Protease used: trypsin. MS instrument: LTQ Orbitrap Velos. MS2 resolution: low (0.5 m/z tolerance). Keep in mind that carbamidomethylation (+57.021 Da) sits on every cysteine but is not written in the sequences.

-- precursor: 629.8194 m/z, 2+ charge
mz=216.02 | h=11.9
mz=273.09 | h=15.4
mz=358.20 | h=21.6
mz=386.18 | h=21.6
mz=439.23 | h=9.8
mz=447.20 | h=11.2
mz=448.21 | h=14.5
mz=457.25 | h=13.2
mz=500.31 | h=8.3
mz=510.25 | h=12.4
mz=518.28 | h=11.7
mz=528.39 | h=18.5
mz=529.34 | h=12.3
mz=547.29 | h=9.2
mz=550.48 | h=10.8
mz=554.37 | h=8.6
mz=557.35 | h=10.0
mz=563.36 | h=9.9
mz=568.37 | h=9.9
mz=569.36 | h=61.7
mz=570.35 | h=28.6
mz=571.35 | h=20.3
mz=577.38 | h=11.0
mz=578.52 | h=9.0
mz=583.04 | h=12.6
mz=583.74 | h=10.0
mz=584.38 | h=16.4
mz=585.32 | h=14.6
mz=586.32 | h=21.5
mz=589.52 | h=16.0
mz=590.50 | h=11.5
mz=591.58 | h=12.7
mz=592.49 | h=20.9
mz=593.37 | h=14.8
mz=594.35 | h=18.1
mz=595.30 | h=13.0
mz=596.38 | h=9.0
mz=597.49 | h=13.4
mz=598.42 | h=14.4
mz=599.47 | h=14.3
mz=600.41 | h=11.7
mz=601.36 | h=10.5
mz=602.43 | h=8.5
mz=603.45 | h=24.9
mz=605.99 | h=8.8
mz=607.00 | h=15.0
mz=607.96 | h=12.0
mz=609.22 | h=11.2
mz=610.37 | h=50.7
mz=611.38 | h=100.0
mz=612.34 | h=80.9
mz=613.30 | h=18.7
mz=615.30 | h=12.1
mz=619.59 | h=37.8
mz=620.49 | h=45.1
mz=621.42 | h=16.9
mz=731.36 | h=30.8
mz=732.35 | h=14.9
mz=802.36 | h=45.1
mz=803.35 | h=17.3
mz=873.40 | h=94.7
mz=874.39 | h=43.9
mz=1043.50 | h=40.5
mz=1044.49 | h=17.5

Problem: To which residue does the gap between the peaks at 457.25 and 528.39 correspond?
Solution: The difference is 71.14, which corresponds to alanine (A), residue mass 71.04.

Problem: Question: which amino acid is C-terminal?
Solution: Lysine, written K.

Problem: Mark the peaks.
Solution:
y5	447.20
y6	518.28
y8	731.36
y9	802.36
y10	873.40
y12	1043.50
y13(2+)	586.32
b2	216.02
b3	273.09
b4	386.18
b5	457.25
b6	528.39
b5-18	439.23
b6-18	510.25
b7-18	609.22
a4	358.20
a6 or y6-18	500.31
parent-18(2+)	620.49
y8 iso1	732.35
y9 iso1	803.35
y10 iso1	874.39
y12 iso1	1044.49

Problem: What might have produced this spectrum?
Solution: SQGIAAVNAGEGGK
Chance of being right: 99%